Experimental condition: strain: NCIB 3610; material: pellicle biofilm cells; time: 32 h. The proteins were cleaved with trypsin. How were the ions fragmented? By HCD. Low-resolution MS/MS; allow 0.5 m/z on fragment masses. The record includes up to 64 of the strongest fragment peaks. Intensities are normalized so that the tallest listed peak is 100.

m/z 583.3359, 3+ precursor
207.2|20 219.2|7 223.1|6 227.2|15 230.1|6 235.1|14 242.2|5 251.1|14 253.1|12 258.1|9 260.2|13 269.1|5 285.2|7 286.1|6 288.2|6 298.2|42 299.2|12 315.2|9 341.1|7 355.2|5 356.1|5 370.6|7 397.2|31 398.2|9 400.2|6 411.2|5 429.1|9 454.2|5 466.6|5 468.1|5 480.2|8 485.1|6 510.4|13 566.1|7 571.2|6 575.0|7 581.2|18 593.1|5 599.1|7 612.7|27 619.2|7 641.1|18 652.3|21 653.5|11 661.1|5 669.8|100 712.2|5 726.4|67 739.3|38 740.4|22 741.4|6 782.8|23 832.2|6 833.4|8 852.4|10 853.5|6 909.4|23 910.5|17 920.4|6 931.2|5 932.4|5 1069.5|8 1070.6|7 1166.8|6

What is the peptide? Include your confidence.
AIIIGGGPC(cam)GLSAAIHLK (prob. 99%)

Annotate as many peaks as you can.
ion	m/z
y2-H2O	242.2
y2	260.2
b3	298.2
y3	397.2
y3 13C	398.2
b4	411.2
b5	468.1
y4	510.4
y5	581.2
y12++	612.7
y13++	641.1
y6	652.3
y14++	669.8
y15++	726.4
y7	739.3
y7 13C	740.4
y16++	782.8
y8	852.4
y8 13C	853.5
y9	909.4
y9 13C	910.5
y10	1069.5

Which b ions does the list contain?
b3, b4 and b5.